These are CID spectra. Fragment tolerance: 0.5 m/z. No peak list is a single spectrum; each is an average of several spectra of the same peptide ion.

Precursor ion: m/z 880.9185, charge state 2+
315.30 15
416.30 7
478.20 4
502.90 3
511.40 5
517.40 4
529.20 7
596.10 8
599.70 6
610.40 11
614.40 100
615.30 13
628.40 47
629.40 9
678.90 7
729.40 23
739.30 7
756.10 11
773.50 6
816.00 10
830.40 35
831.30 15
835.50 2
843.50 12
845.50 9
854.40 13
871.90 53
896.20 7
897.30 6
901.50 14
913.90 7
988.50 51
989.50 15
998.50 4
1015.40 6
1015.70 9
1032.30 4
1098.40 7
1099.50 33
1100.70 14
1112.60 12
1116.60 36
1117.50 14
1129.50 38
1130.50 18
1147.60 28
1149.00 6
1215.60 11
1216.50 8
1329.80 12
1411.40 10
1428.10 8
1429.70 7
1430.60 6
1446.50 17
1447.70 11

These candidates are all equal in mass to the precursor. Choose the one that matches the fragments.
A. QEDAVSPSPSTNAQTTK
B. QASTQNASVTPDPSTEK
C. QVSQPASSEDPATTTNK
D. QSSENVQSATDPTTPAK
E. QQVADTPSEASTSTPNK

D - QSSENVQSATDPTTPAK.

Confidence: confident
What each peak is: 315.30 (y(3)) | 416.30 (y(4)) | 517.40 (y(5)) | 614.40 (y(6)) | 729.40 (y(7)) | 830.40 (y(8)) | 901.50 (y(9)) | 988.50 (y(10)) | 1116.60 (y(11)) | 1215.60 (y(12)) | 1329.80 (y(13)) | 1147.60 (b(11)) | 529.20 (b(5)-NH3) | 628.40 (b(6)-NH3) | 1015.40 (b(10)-NH3) | 1129.50 (b(11)-H2O) | 1429.70 (b(14)-NH3) | 871.90 (prec-H2O(2+)) | 615.30 (y(6) isotope) | 629.40 (b(6)-NH3 isotope) | 831.30 (y(8) isotope) | 989.50 (y(10) isotope) | 1117.50 (y(11) isotope) | 1216.50 (y(12) isotope) | 1430.60 (b(14)-NH3 isotope)